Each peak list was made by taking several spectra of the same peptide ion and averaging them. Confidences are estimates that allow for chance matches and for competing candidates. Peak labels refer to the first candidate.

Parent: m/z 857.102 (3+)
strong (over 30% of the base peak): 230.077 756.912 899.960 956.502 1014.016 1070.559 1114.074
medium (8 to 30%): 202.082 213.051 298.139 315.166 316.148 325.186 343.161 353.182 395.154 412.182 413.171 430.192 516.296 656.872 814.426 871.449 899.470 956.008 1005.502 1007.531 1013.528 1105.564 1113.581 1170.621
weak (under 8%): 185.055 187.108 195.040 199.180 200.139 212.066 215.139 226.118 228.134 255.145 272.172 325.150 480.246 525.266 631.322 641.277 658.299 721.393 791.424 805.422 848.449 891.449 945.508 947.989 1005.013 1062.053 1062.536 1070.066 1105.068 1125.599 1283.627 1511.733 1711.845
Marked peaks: internal NI-28 at 200.139; a2 at 202.082; b2-18 at 212.066; b2-17 at 213.051; internal NI at 228.134; b2 at 230.077; y2-17 at 255.145; y2 at 272.172; internal SLD-18 at 298.139; a3 at 315.166; internal SLD at 316.148; b3-18 at 325.150; b3 at 343.161; b4-18 at 412.182; b4-17 at 413.171; b4 at 430.192; y4 at 516.296; b5-18 at 525.266; y5 at 631.322; b6-17 at 641.277; y11^2 at 656.872; b6 at 658.299; y12^2 at 721.393; y13^2 at 756.912; y14-18^2 at 805.422; y14^2 at 814.426; y15^2 at 871.449; y16-17^2 at 891.449; y16^2 at 899.960; y17-17^2 at 947.989; y17^2 at 956.502; y18-18^2 at 1005.013; y18-17^2 at 1005.502; y18^2 at 1014.016; y19-17^2 at 1062.053; y19^2 at 1070.559; y20-18^2 at 1105.068; y20-17^2 at 1105.564; y20^2 at 1114.074; y9-17 at 1125.599; y21^2 at 1170.621
ID: DNISLDLGNN(+0.98)AEAVILREDMLPR (high, 98%)
Molecular formula: C108H181N31O39S
Monoisotopic mass: 2568.2854 Da
Matched intensity: 82%
Cleavages seen: 14 of 22
Protein match: Transcription termination/antitermination protein NusA (nusA, P0AFF6)
Species: Escherichia coli
Stretches of unproven order: D1-N2, A13-E18, M20-L21, P22-R23

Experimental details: The origin of the sample is Escherichia coli. The experiment used HCD for fragmentation.